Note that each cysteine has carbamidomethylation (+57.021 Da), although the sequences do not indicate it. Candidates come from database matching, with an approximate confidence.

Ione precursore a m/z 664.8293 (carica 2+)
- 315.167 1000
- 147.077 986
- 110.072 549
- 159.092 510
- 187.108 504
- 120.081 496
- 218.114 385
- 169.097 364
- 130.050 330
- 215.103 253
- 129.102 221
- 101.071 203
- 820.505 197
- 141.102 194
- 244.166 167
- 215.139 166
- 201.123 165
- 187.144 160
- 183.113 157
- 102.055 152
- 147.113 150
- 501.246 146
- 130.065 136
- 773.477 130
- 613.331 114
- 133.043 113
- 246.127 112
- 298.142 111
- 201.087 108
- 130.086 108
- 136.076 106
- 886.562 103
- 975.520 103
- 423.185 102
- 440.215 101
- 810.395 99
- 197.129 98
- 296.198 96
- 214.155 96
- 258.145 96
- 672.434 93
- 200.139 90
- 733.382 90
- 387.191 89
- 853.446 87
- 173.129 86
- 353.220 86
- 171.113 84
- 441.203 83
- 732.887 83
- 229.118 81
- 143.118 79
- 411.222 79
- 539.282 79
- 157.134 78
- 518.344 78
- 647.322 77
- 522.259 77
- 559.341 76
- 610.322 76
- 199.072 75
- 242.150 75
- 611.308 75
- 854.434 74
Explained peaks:
147.077  y1 +Q
218.114  y2 +A
315.167  y3 +P
501.246  y4 +W
242.150  b2 +QI
130.050  y1-NH3
201.087  y2-NH3
298.142  y3-NH3
440.215  b4-H2O
441.203  b4-NH3
539.282  b5-H2O
610.322  b6-H2O
611.308  b6-NH3
810.395  b8-H2O
101.071  a1
214.155  a2
387.191  internal-DTVA
102.055  immonium E
159.092  immonium W
Peptide: QIDTVAAEWPAQ [85%]
Modifications: none
Formula: C59H89N15O20
Precursor error: +2.4 ppm
Intensity explained: 41%
Bonds covered: 5 of 11
Source protein: Multifunctional protein CAD (CAD, P27708)
Residues: 902-913
Species: Homo sapiens
Observed mass: 1327.644 Da
Peptide ends: one end was not made by the enzyme
Order not fixed by the main ion series: Q1-I2, D3-E8

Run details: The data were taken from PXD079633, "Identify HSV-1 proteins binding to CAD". Species: Homo sapiens. The study asks which herpes simplex virus 1 proteins bind the host enzyme CAD, which HSV-1 activates to drive pyrimidine synthesis and RelA deamidation. HEK293T cells expressing Flag-tagged CAD were infected with HSV-1, and CAD complexes were pulled down with anti-Flag beads (IgG beads as control) for LC-MS/MS identification of interacting proteins. Sample conditions: strain: HEK293T; material: cell lysate; genotype: overexpression of Flag-tagged CAD; treatment: HSV-1 infection. Proteolysis was carried out with trypsin. The fragmentation method was HCD, and the measurements were made on Q Exactive.